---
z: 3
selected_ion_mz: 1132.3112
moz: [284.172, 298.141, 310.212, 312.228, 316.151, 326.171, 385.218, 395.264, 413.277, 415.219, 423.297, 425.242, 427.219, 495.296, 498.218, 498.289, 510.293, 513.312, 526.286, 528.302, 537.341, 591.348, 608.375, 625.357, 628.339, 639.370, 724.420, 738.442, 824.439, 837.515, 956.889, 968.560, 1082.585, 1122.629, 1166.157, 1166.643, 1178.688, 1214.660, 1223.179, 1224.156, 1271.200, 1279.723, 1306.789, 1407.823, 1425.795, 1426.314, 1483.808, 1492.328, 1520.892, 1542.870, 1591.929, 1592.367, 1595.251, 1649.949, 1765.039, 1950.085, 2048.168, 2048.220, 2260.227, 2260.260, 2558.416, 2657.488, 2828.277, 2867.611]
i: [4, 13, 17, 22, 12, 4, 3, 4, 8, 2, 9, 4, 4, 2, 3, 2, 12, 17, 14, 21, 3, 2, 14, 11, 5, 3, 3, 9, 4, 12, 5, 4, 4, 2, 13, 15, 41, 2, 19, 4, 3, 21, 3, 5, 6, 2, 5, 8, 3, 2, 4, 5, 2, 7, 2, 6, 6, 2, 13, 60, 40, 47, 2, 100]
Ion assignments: 284.172 (y2 +HK), 385.218 (y3 +T), 513.312 (y4 +K), 628.339 (y5 +D), 968.560 (y8 +NLI), 1178.688 (y10 +PI), 1306.789 (y11 +K), 1407.823 (y12 +T), 1520.892 (y13 +I), 1649.949 (y14 +E), 2048.168 (y18), 2260.260 (y20 +PD), 1166.157 (y21 2+ +A), 1223.179 (y22 2+ +N), 2558.416 (y23 +L), 1279.723 (y23 2+), 2657.488 (y24 +V), 2867.611 (y26 +PI), 312.228 (b3 +IVV), 413.277 (b4 +T), 528.302 (b5 +D), 625.357 (b6 +P), 738.442 (b7 +I), 837.515 (b8 +V), 1271.200 (b24 2+), 495.296 (y4-H2O), 1214.660 (y22-NH3 2+), 1425.795 (y26-NH3 2+), 395.264 (b4-H2O), 510.293 (b5-H2O), 298.141 (internal VTD-H2O), 310.212 (internal PIV), 316.151 (internal VTD), 326.171 (internal DPI), 415.219 (internal VVTD), 423.297 (internal PIVL), 425.242 (internal DPIV), 427.219 (internal TDPI), 498.218 (internal PDVGE), 537.341 (internal PIVLN), 608.375 (internal PIVLNA)
Candidate: IVVTDPIVLNAPDVGEIEITKPINLIDKTHK - firm
Formula: C154H260N38O47
Mass error: -0.2 ppm
Intensity explained: 84%
Cleavages seen: 21 of 30
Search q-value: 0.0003
Protein match: Uncharacterized protein (NVIE_001500, A0A060HFG1)
Residues: 162-192

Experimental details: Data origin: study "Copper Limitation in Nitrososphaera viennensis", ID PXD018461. Sample: Nitrososphaera viennensis EN76. Sample details: strain: EN76; material: cells; treatment: copper limitation (TETA chelator); time: 13 days; extract: TRIzol protein extract. Enzymatic digestion was performed using trypsin. The mass spectrometer used for acquisition was Q Exactive Plus. Fragments with a clear isotope pattern were recalculated as singly charged ions.